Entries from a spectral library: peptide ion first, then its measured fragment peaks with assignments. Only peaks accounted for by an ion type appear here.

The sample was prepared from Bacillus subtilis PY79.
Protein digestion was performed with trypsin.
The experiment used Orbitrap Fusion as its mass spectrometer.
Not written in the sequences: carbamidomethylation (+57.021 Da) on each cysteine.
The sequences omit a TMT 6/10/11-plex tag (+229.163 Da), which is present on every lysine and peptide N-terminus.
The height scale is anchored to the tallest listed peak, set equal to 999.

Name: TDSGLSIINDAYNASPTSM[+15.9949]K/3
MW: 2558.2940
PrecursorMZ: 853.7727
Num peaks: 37
136.0758 432 Imm-Y
171.1129 45 int GL
199.1079 69 int PT
228.1346 43 int IN
230.0776 94 int ND
230.1705 783 cleaved tag
278.1136 46 int YN
301.1149 71 int NDA
331.2188 53 b1
343.1624 113 int IND
376.2766 475 y1
446.2459 170 b2
459.3138 171 y2-CH4SO
523.3119 54 y2
533.2784 80 b3
546.3461 218 y3-CH4SO
590.3007 258 b4
610.3445 125 y3
647.3946 145 y4-CH4SO
675.3904 186 a5
703.3843 361 b5
711.3930 60 y4
744.4478 747 y5-CH4SO
762.4207 112 a6
772.4067 895 b6-H2O
790.4176 999 b6
808.4455 380 y5
831.4805 286 y6-CH4SO
875.5060 183 a7
885.4900 438 b7-H2O
895.4755 114 y6
902.5140 93 y7-CH4SO
903.5029 634 b7
1016.5781 285 b8
1130.6333 60 b9
1245.6566 300 b10
1316.6963 86 b11
Conf.: confident, 99%

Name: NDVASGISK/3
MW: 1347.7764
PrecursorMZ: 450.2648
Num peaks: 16
230.1706 739 cleaved tag
344.2140 63 b1
376.2768 999 y1
459.2415 703 b2
463.3094 622 y2
530.3157 105 a3
558.3107 304 b3
576.3941 40 y3
629.3480 154 b4
633.4156 46 y4
688.3854 35 a5
698.3701 39 b5-H2O
716.3806 99 b5
745.4069 27 a6
755.3912 59 b6-H2O
773.4017 161 b6
Conf.: confident, 99%

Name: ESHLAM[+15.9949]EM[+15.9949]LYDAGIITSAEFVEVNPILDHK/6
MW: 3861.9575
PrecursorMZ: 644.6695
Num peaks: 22
102.0554 134 Imm-E
120.0812 356 Imm-F
136.0762 341 Imm-Y
230.1710 729 cleaved tag
376.2771 999 y1
513.3365 565 y2
583.3063 160 b3
628.3636 345 y3
696.3909 138 b4
741.4483 354 y4
767.4312 321 b5
951.5847 404 y6
1043.5066 525 b7
1126.5435 309 b8-CH4SO
1190.5424 765 b8
1275.6329 149 a9
1303.6282 413 b9
1517.7198 240 b11-CH4SO
1581.7172 485 b11
1645.7788 126 b13-CH4SO
1652.7566 164 b12
1709.7748 498 b13
Conf.: confident, 99%

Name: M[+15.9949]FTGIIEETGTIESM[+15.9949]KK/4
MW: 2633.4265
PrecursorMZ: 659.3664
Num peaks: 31
102.0549 94 Imm-E
120.0811 96 Imm-F
230.1709 507 cleaved tag
376.2771 369 y1
377.2071 65 b1
607.3136 75 b3-H2O
618.3474 282 b4-CH4SO
625.3236 111 b3
682.3461 683 b4
731.4314 346 b5-CH4SO
795.4307 999 b5
844.5151 142 b6-CH4SO
903.6063 329 y4-CH4SO
908.5143 272 b6
967.5969 199 y4
973.5569 80 b7-CH4SO
1032.6490 434 y5-CH4SO
1037.5571 120 b7
1096.6414 337 y5
1145.7338 210 y6-CH4SO
1209.7327 115 y6
1246.7817 170 y7-CH4SO
1303.8035 561 y8-CH4SO
1310.7799 106 y7
1367.8027 322 y8
1404.8584 462 y9-CH4SO
1468.8501 193 y9
1579.8813 78 y10-H2O
1597.8923 106 y10
1662.9369 221 y11-CH4SO
1708.9225 70 y11-H2O
Conf.: confident, 99%

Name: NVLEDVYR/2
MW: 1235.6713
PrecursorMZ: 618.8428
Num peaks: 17
102.0554 69 Imm-E
136.0762 288 Imm-Y
175.1196 421 y1
230.1710 719 cleaved tag
321.1571 136 y2-NH3
338.1836 58 y2
344.2143 208 b1
415.2885 95 a2
437.2524 480 y3
443.2832 236 b2
552.2800 92 y4
556.3679 168 b3
685.4108 124 b4
794.4085 102 y6
800.4379 999 b5
893.4718 67 y7
899.5048 171 b6
Conf.: confident, 99%

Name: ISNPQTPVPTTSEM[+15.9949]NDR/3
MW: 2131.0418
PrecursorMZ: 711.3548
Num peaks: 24
175.1194 123 y1
230.1709 390 cleaved tag
315.2603 101 a1
343.2554 130 b1
430.2878 166 b2
487.2277 62 y4-CH4SO
516.3361 132 a3
526.3203 71 b3-H2O
544.3312 999 b3
641.3843 72 b4
703.3024 64 y6-CH4SO
741.4475 96 a5
752.4179 82 b5-NH3
769.4431 318 b5
804.3507 113 y7-CH4SO
842.4949 82 a6
852.4807 181 b6-H2O
868.3476 102 y7
870.4911 193 b6
905.3979 143 y8-CH4SO
969.3976 80 y8
1002.4507 770 y9-CH4SO
1066.4490 234 y9
1198.5718 324 y11-CH4SO
Conf.: confident, 99%